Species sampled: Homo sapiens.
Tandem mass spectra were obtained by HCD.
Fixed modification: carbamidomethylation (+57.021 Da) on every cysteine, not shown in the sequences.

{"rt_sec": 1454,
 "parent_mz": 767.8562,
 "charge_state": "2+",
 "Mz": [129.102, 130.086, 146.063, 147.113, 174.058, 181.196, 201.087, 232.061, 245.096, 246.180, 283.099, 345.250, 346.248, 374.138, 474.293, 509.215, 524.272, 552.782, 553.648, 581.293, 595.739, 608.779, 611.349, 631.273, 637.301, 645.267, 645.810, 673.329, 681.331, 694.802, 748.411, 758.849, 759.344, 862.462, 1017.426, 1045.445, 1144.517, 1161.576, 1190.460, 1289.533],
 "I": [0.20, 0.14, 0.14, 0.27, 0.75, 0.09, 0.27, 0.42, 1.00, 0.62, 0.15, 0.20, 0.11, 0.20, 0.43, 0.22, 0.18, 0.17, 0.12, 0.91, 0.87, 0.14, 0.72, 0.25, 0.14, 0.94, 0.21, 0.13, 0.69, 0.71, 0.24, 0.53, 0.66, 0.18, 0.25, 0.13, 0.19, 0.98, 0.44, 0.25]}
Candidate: [Acetyl]-MAEGGGQNHHEVVK
How sure: near certain, 99%
Modified residues: acetylation on the N-terminus
Formula: C63H99N21O22S
Intensity explained: 86%
Bonds covered: 12 of 13
Protein match: Vascular endothelial growth factor A, long form (VEGFA, P15692)
Location: 209-222
Taxon: Homo sapiens
Neutral mass: 1533.698 Da
Order not shown by the fragments: G6-Q7
Labelled peaks: 129.102 = y1-H2O | 130.086 = y1-NH3 | 146.063 = a1 | 147.113 = y1 | 174.058 = b1 | 201.087 = internal AE | 245.096 = b2 | 246.180 = y2 | 345.250 = y3 | 374.138 = b3 | 474.293 = y4 | 524.272 = y9²⁺ | 552.782 = y10²⁺ | 581.293 = y11²⁺ | 595.739 = b11²⁺ | 611.349 = y5 | 637.301 = y12-NH3²⁺ | 645.267 = b12²⁺ | 645.810 = y12²⁺ | 681.331 = y13²⁺ | 694.802 = b13²⁺ | 748.411 = y6 | 758.849 = prec-H2O²⁺ | 759.344 = prec-NH3²⁺ | 862.462 = y7 | 1161.576 = y11 | 1190.460 = b11 | 1289.533 = b12